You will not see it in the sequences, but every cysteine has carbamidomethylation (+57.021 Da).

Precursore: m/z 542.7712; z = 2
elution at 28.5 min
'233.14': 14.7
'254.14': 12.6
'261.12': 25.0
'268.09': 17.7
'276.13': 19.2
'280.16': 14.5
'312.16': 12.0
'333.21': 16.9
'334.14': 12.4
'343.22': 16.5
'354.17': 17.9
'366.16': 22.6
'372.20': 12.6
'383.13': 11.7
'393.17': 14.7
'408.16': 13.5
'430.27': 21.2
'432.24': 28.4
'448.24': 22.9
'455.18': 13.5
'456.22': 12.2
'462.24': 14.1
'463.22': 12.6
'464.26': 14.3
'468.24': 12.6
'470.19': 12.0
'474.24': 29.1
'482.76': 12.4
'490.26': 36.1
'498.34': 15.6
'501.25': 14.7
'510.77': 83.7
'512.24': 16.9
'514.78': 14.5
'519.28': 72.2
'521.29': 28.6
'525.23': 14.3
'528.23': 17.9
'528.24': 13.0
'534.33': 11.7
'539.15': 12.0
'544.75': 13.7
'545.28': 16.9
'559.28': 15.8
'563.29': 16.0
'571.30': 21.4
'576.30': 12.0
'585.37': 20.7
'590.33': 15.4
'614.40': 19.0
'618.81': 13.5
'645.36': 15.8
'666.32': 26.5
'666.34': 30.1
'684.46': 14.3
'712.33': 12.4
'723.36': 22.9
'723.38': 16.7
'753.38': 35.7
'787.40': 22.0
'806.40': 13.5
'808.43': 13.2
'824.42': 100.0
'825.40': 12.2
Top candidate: M(+15.99)ITFQDVSK
Certainty: 99%
Modified residues: oxidation on M1
Theoretical neutral mass: 1083.5270 Da
Error: +0.7 ppm
Bonds covered: 5 of 8
Source protein: Methionine import ATP-binding protein MetN (metN, Q9A502)
Organism: Caulobacter vibrioides
Precursor neutral mass: 1083.528 Da
Order not fixed by the main ion series: M1-I2, V7-K9
Peaks accounted for: a2 at 233.14; b2 at 261.12; y3 at 333.21; y4 at 448.24; precursor-CH4SO++ at 510.77; y5-NH3 at 559.28; y5 at 576.30; y6 at 723.36; b7-CH4SO at 787.40; y7-H2O at 806.40; y7 at 824.42

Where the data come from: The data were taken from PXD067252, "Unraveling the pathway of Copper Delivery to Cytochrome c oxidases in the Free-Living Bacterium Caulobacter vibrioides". Sample organism: Caulobacter vibrioides NA1000. Sample conditions: strain: NA1000; material: whole cells. The protease used was trypsin. Which instrument? timsTOF Pro.